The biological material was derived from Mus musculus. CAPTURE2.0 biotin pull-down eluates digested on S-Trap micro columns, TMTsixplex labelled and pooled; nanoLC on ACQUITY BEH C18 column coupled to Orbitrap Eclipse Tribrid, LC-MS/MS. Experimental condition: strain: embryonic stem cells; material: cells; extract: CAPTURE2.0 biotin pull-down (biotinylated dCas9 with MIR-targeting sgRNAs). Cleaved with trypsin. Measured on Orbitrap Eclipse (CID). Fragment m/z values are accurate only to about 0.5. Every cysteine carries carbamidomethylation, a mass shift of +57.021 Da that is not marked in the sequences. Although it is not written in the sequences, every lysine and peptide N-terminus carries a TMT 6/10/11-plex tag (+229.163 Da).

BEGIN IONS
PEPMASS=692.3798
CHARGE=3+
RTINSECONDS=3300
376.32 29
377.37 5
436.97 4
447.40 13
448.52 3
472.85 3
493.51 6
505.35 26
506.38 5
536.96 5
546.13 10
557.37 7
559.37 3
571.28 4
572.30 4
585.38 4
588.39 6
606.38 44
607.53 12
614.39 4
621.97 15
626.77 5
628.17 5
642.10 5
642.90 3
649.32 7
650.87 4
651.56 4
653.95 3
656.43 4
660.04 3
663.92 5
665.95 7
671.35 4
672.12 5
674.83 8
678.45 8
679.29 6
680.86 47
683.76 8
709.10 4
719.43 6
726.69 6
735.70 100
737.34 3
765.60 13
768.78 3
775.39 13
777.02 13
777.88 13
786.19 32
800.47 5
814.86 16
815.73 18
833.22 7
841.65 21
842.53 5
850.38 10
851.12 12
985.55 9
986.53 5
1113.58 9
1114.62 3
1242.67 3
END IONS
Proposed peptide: LTDESPIQENLTEK 0.99
PTMs: only the fixed ones | Chemical formula: C84[13C]8H153N19[15N]2O32 | Monoisotopic mass: 2074.1200 Da | Mass error: -1.2 ppm | Intensity explained: 57% | Bonds covered: 9 of 13 | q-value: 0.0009 | From protein: Telomere-associated protein RIF1 (Rif1, Q6PR54) | Position in protein: 1453-1466 | Protein's organism: Mus musculus
Peak labels: 376.32 [y1]; 505.35 [y2]; 606.38 [y3]; 719.43 [y4]; 546.13 [y7(2+)]; 650.87 [y9(2+)]; 559.37 [b3]; 775.39 [b5]; 985.55 [b7]; 1113.58 [b8]; 557.37 [b8(2+)]; 1242.67 [b9]; 621.97 [b9(2+)]; 735.70 [b11(2+)]; 786.19 [b12(2+)]; 850.38 [b13(2+)]; 588.39 [y3-18]; 777.02 [b12-18(2+)]; 841.65 [b13-18(2+)]; 377.37 [y1 iso1]; 506.38 [y2 iso1]; 607.53 [y3 iso1]; 986.53 [b7 iso1]; 1114.62 [b8 iso1]